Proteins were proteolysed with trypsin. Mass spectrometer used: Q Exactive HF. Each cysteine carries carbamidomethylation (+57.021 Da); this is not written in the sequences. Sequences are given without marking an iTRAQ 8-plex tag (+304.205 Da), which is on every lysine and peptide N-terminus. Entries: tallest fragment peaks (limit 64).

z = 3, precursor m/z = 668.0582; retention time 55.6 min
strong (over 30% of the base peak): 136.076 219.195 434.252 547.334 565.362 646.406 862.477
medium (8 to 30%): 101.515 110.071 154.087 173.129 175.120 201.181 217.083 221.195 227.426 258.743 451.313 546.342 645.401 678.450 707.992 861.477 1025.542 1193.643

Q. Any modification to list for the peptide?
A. No, there is none to report.

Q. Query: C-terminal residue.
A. That is lysine (K).

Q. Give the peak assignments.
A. {"451.313": "y1 +K", "565.362": "y2 +N", "678.450": "y3 +L", "434.252": "b1 +E", "547.334": "b2 +L", "646.406": "b3 +V", "862.477": "b5 +TD", "1025.542": "b6 +Y", "1193.643": "b8-H2O", "217.083": "int. TD", "136.076": "Imm-Y"}

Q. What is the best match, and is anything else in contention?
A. ELVTDYVSLLNK
Probability: 99%
Not ruled out: none close

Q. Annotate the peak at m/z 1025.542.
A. Identity of m/z 1025.542: b6 - the first 6 residues (ELVTDY), charge 1+.

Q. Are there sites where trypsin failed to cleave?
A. None were missed.

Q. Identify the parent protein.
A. E3 ubiquitin-protein ligase RNF213 (RNF213, A0A452EYY6), residues 3753 to 3764.